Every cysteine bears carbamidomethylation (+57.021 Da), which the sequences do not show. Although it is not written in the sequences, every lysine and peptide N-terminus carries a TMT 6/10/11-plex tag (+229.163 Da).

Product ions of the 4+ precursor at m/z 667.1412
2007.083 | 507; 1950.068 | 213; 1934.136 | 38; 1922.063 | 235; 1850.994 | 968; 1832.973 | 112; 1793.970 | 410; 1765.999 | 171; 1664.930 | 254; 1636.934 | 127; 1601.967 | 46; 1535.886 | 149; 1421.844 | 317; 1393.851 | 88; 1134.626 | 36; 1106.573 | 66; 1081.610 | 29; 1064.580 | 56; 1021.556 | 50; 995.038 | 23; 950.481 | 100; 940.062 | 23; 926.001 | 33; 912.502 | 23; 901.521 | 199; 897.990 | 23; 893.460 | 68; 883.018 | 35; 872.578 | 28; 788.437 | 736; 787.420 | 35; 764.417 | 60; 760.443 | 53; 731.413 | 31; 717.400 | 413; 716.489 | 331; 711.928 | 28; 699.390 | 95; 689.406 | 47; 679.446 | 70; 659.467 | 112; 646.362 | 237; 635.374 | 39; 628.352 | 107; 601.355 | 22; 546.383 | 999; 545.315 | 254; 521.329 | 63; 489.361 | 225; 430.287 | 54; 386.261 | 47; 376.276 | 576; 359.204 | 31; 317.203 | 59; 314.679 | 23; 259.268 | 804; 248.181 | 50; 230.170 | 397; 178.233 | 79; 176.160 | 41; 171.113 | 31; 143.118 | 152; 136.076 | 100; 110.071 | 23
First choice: SIDTAAIYKNEEGVGIGIK
How sure: almost certain, 99%
Mods: only the fixed ones | Elemental formula: C111[13C]12H204N25[15N]3O36 | Calculated mass: 2664.5307 Da | Error: +1.9 ppm | Matched intensity: 83% | Backbone bonds with an ion: 18 of 18 | Protein match: Glyoxal reductase (yvgN, O32210) | Taxon: Bacillus subtilis | Measured neutral mass: 2664.536 Da | Order taken from the database: none
Peak identities:
immonium Y: 136.076
GI-CO internal: 143.118
GI internal: 171.113
tag ion: 230.170
b(1): 317.203
y(1): 376.276
b(2): 430.287
y(2): 489.361
YK internal: 521.329
b(3): 545.315
y(3): 546.383
KNE internal: 601.355
b(4)-H2O: 628.352
YKN internal: 635.374
b(4): 646.362
y(4): 659.467
a(5): 689.406
b(5)-H2O: 699.390
y(5): 716.489
b(5): 717.400
a(6): 760.443
YKNE internal: 764.417
b(6): 788.437
y(7): 872.578
y(12)^2: 883.018
b(7): 901.521
b(13)^2: 926.001
b(15)-H2O^2: 995.038
b(8): 1064.580
a(9): 1393.851
b(9): 1421.844
b(10): 1535.886
y(11): 1601.967
a(11): 1636.934
b(11): 1664.930
b(12): 1793.970
b(13)-H2O: 1832.973
b(13): 1850.994
a(14): 1922.063
b(14): 1950.068
b(15): 2007.083

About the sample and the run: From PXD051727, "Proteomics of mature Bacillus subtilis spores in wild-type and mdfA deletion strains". Species of origin: Bacillus subtilis PY79. The peptides come from proteins digested with trypsin. Mass spectrometer used: Orbitrap Fusion.